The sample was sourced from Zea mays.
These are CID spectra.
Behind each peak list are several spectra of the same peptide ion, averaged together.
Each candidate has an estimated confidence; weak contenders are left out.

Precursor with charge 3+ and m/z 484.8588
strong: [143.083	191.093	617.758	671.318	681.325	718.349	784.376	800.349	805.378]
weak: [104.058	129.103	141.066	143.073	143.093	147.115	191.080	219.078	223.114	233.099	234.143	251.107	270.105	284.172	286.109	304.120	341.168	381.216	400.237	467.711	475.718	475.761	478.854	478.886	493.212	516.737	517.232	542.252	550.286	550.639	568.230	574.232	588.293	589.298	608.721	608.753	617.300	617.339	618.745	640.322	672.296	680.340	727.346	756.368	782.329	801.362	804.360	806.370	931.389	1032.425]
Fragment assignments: y1-H2O 129.103; y1 147.115; a2 191.080; b2 219.078; y2 284.172; int SDT-H2O 286.109; int SDT 304.120; parent-H2O(3+) 478.854; y8(2+) 516.737; y8(2+) isotope 517.232; y4 542.252; y9(2+) 574.232; y10-H2O(2+) 608.753; y10(2+) 617.758; y5 671.318; y6-H2O 782.329; y6 800.349; y6 isotope 801.362; y7 931.389; y8 1032.425
Proposed sequence: SMSDTMEEEEHK (confidence 0.99)
Mods: none | Formula: C56H89N15O26S2 | Theoretical neutral mass: 1451.5545 Da | Bond coverage: 9 of 11 | Order taken from the database: S1-M2